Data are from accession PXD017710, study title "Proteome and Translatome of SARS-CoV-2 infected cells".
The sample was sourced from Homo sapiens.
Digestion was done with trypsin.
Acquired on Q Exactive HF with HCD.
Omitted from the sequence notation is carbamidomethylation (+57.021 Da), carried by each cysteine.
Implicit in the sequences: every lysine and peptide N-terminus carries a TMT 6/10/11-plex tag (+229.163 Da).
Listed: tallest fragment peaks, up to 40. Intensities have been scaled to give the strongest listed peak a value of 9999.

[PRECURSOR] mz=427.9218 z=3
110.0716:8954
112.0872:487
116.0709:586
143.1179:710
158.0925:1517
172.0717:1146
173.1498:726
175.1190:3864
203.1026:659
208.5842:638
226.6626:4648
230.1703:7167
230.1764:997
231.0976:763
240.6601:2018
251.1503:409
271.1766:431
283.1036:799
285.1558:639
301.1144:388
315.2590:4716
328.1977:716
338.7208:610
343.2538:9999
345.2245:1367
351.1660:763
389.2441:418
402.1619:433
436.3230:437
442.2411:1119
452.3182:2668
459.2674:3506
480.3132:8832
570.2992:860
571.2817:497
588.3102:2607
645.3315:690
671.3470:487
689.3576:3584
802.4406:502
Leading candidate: IHLTENGIR
Confidence: confident, 99%
Mods: only the fixed ones; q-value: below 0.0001; Protein match: Leucine--tRNA ligase, cytoplasmic (LARS1, Q9P2J5); Taxon: Homo sapiens; Observed mass: 1280.744 Da
Annotation: 343.25 b1 | 110.07 imm H | 480.31 b2 | 230.17 whole tag | 315.26 a1 | 175.12 y1 | 689.36 y6 | 459.27 y4 | 452.32 a2 | 588.31 y5 | 240.66 b2++ | 158.09 y1-NH3 | 345.22 y3 | 172.07 NG internal | 442.24 y4-NH3 | 570.30 y5-H2O | 283.10 ENG-H2O internal | 231.10 TE internal | 328.20 y3-NH3 | 203.10 TE-CO internal | 285.16 NGI internal | 338.72 b4-H2O++ | 802.44 y7 | 571.28 y5-NH3 | 671.35 y6-H2O | 112.09 imm R-NH3 | 402.16 TENG internal | 271.18 y2-NH3 | 251.15 HL internal | 301.11 ENG internal